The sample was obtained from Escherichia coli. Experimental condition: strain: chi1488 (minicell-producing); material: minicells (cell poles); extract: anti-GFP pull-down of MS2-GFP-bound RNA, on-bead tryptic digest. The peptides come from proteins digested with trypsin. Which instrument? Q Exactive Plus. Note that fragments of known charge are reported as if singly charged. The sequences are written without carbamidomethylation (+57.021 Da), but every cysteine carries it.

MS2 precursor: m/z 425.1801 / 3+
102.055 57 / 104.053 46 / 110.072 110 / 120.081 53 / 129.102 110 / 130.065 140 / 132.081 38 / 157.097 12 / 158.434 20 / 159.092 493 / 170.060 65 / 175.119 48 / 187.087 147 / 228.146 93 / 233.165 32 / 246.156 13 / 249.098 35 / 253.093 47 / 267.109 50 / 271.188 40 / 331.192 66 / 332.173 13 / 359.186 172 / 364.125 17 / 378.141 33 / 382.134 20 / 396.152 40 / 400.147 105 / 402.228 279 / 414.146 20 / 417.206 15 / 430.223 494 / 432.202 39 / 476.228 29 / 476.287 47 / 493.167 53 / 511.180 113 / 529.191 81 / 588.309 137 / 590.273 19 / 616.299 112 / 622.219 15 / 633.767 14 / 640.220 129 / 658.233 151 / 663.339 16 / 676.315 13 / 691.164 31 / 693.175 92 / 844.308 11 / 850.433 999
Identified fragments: y3 +HDE = 400.147; y4 +E = 529.191; y5 +E = 658.233; y6 +W = 844.308; b2 +RA = 228.146; b3 +M = 359.186; b4 +A = 430.223; b5 +W = 616.299; y3-H2O = 382.134; y4-H2O = 511.180; y5-H2O = 640.220; a3 = 331.192; a4 = 402.228; a5 = 588.309; int EH-H2O = 249.098; int HD = 253.093; int EH = 267.109; int EEH-H2O = 378.141; int EEH = 396.152; imm. E = 102.055; imm. M = 104.053; imm. H = 110.072; imm. W = 159.092
Best hit: RAMAWEEHDE, probability 0.99
Chemical formula: C53H76N16O19S | Monoisotopic mass: 1272.5193 Da | Error: -0.7 ppm | Explained intensity: 57% | Bonds covered: 6 of 9 | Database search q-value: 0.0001 | Measured neutral mass: 1272.518 Da